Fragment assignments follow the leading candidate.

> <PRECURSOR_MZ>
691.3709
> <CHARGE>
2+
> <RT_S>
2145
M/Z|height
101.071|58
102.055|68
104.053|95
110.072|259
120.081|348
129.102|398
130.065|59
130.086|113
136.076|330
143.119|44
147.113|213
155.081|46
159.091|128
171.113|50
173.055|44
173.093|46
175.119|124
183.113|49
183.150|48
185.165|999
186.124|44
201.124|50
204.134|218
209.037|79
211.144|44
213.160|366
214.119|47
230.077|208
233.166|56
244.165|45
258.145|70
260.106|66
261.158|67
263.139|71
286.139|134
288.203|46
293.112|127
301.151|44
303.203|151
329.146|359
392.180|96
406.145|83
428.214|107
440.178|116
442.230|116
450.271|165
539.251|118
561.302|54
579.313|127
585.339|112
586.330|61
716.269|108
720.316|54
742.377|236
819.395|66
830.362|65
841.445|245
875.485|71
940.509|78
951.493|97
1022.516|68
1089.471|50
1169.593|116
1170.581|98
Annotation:
147.113  y1+ +K
204.134  y2+ +G
303.203  y3+ +V
450.271  y4+ +F
579.313  y5+ +E
742.377  y6+ +Y
841.445  y7+ +V
940.509  y8+ +V
1169.593  y10+ +ND
213.160  b2+ +LV
442.230  b4+ +ND
129.102  y1-H2O+
130.086  y1-NH3+
186.124  y2-H2O+
561.302  y5-H2O+
185.165  a2+
214.119  int(VN)
230.077  int(ND)
263.139  int(VY)
293.112  int(YE)
329.146  int(VND)
392.180  int(VYE)
428.214  int(VNDV)
539.251  int(VYEF)
102.055  Imm-E
120.081  Imm-F
136.076  Imm-Y
Likeliest peptide: LVNDVVYEFVGK
Probability correct: 99%
Modifications: none
Chemical formula: C65H100N14O19
Precursor mass error: -1.2 ppm
Precursor neutral mass: 1380.727 Da

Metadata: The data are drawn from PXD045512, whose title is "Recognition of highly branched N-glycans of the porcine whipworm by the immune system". This sample is of Trichuris suis origin. SDS-PAGE band excised, reduced, alkylated, in-gel trypsin digestion; nano-LC on Acclaim PepMap C18 (25 cm) with acetonitrile/formic acid gradient; Q Exactive HF Orbitrap, positive mode, top-10 HCD data-dependent acquisition. Digestion of the proteins employed trypsin.